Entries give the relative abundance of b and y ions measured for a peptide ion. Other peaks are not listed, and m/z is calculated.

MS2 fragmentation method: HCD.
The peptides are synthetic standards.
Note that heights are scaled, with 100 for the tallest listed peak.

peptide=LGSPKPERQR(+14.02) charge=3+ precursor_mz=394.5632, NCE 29
(699.390,6) = y5
(534.799,100) = y9^2
(506.288,23) = y8^2
(497.277,2) = b9^2
(473.294,2) = y3
(462.772,46) = y7^2
(414.246,7) = y6^2
(350.198,24) = y5^2
(317.193,2) = y2
(258.145,2) = b3
(237.151,3) = y3^2
(189.135,4) = y1
(171.113,12) = b2

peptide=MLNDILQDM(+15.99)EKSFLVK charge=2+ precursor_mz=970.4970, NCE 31
(1353.708,24) = y11
(1240.624,30) = y10
(897.444,10) = b15^2
(848.435,14) = y14^2
(721.461,10) = y6
(593.366,27) = y5
(587.286,30) = b5
(474.202,100) = b4
(359.265,11) = y3
(359.175,14) = b3
(246.181,30) = y2
(245.132,46) = b2
(147.113,41) = y1

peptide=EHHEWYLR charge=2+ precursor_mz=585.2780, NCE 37
(903.447,100) = y6
(882.353,2) = b6
(766.388,93) = y5
(637.346,75) = y4
(533.210,3) = b4
(520.757,11) = y7^2
(452.227,40) = y6^2
(451.266,19) = y3
(404.168,12) = b3
(288.203,11) = y2
(267.109,90) = b2
(175.119,52) = y1

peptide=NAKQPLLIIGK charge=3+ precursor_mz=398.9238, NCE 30
(765.462,7) = b7
(753.523,15) = y7
(656.471,7) = y6
(652.378,22) = b6
(543.386,72) = y5
(539.294,22) = b5
(442.241,100) = b4
(430.302,54) = y4
(377.265,8) = y7^2
(317.218,99) = y3
(314.182,24) = b3
(272.197,2) = y5^2
(270.150,6) = b5^2
(221.624,5) = b4^2
(215.655,4) = y4^2
(204.134,93) = y2
(147.113,18) = y1

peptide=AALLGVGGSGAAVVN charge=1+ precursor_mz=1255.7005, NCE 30
(1024.579,45) = b13
(1000.542,11) = y12
(925.510,100) = b12
(887.458,11) = y11
(854.473,96) = b11
(830.437,9) = y10
(783.436,54) = b10
(731.368,14) = y9
(726.414,28) = b9
(674.347,14) = y8
(639.382,25) = b8
(582.361,25) = b7
(525.340,81) = b6
(426.271,93) = b5
(402.235,11) = y4
(369.250,20) = b4
(331.198,10) = y3
(256.166,62) = b3
(232.129,16) = y2

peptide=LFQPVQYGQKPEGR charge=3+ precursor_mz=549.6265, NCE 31
(1258.654,3) = y11
(1161.601,3) = y10
(1062.533,11) = y9
(934.474,17) = y8
(771.411,17) = y7
(767.394,2) = y13^2
(714.389,3) = y6
(693.860,5) = y12^2
(629.831,100) = y11^2
(586.331,8) = y5
(581.304,12) = y10^2
(531.770,17) = y9^2
(467.741,11) = y8^2
(458.236,28) = y4
(389.218,6) = b3
(386.209,5) = y7^2
(361.183,1) = y3
(293.669,1) = y5^2
(261.160,15) = b2
(232.140,10) = y2
(229.622,1) = y4^2
(181.095,1) = y3^2
(175.119,5) = y1

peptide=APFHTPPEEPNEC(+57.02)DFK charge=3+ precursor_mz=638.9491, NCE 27
(1264.515,1) = y10
(1167.462,2) = y9
(1038.420,6) = y8
(1006.463,32) = b9
(909.377,75) = y7
(877.420,20) = b8
(873.875,1) = y14^2
(812.324,18) = y6
(698.281,10) = y5
(681.288,8) = y11^2
(651.325,5) = b6
(632.761,2) = y10^2
(609.283,2) = b11^2
(569.239,10) = y4
(554.272,23) = b5
(552.261,2) = b10^2
(519.714,1) = y8^2
(503.735,27) = b9^2
(455.192,100) = y7^2
(439.214,23) = b8^2
(409.208,3) = y3
(374.692,12) = b7^2
(326.166,5) = b6^2
(294.181,25) = y2
(169.097,3) = b2
(147.113,6) = y1

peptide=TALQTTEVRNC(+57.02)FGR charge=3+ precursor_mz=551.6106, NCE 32
(776.388,12) = y13^2
(740.870,96) = y12^2
(684.328,95) = y11^2
(653.282,4) = y5
(620.299,100) = y10^2
(569.775,21) = y9^2
(539.240,1) = y4
(519.251,5) = y8^2
(454.730,20) = y7^2
(405.195,2) = y6^2
(286.176,5) = b3
(232.140,1) = y2
(175.119,4) = y1
(173.092,35) = b2

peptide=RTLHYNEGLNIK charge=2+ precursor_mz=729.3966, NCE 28
(1311.680,9) = b11
(1198.596,18) = b10
(1087.553,3) = y9
(1084.553,14) = b9
(971.469,4) = b8
(950.494,4) = y8
(914.448,11) = b7
(787.431,4) = y7
(785.405,5) = b6
(671.362,8) = b5
(656.344,33) = b11^2
(599.802,100) = b10^2
(544.345,11) = y5
(542.780,15) = b9^2
(508.299,11) = b4
(487.324,2) = y4
(486.238,13) = b8^2
(457.728,3) = b7^2
(374.240,11) = y3
(371.240,4) = b3
(260.197,12) = y2
(258.156,1) = b2
(147.113,14) = y1

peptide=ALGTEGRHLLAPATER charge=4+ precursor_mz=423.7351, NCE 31
(1048.590,1) = b10
(935.506,13) = b9
(870.504,2) = y8
(822.422,17) = b8
(757.420,15) = y7
(754.402,10) = y14^2
(725.892,4) = y13^2
(685.363,2) = b7
(675.368,13) = y12^2
(644.336,35) = y6
(610.847,12) = y11^2
(573.299,100) = y5
(560.317,15) = b11^2
(524.799,15) = b10^2
(503.271,4) = y14^3
(476.246,45) = y4
(468.257,33) = b9^2
(411.714,23) = b8^2
(405.209,34) = y3
(322.672,5) = y6^2
(304.162,8) = y2
(287.153,58) = y5^2
(242.150,2) = b3
(185.128,16) = b2
(175.119,20) = y1

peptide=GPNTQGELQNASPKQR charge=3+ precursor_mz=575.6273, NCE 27
(1227.644,2) = y11
(1041.580,2) = y9
(928.496,5) = y8
(925.437,2) = b9
(800.437,13) = y7
(797.379,2) = b8
(785.900,43) = y14^2
(728.879,54) = y13^2
(686.394,7) = y6
(684.295,4) = b7
(678.355,45) = y12^2
(615.357,12) = y5
(614.326,100) = y11^2
(585.815,8) = y10^2
(528.325,20) = y4
(521.294,13) = y9^2
(498.231,10) = b5
(464.752,7) = y8^2
(400.722,4) = y7^2
(370.172,11) = b4
(308.182,4) = y5^2
(303.178,2) = y2
(269.124,7) = b3
(264.666,3) = y4^2
(175.119,3) = y1
(155.081,11) = b2

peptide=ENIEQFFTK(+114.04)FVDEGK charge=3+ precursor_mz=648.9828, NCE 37
(1331.663,7) = y10
(1184.595,17) = y9
(1037.526,29) = y8
(936.479,29) = y7
(761.346,3) = b6
(749.372,2) = b11^2
(730.364,2) = y11^2
(694.341,100) = y6
(666.335,2) = y10^2
(614.278,3) = b5
(592.801,6) = y9^2
(547.272,61) = y5
(519.267,13) = y8^2
(486.219,3) = b4
(468.743,8) = y7^2
(448.204,77) = y4
(357.177,10) = b3
(333.177,43) = y3
(244.093,46) = b2
(204.134,62) = y2
(147.113,16) = y1

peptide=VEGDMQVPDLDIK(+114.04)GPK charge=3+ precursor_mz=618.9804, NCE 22
(1195.668,4) = y10
(1096.600,83) = y9
(999.547,7) = y8
(971.414,4) = b9
(884.520,5) = y7
(878.433,36) = y15^2
(813.911,100) = y14^2
(785.401,5) = y13^2
(771.436,10) = y6
(759.334,24) = b7
(727.887,8) = y12^2
(662.367,5) = y11^2
(660.266,40) = b6
(656.409,4) = y5
(598.338,12) = y10^2
(548.803,88) = y9^2
(543.325,3) = y4
(532.207,5) = b5
(442.764,4) = y7^2
(401.167,4) = b4
(301.187,7) = y3
(286.140,2) = b3
(244.166,2) = y2
(229.118,40) = b2
(147.113,5) = y1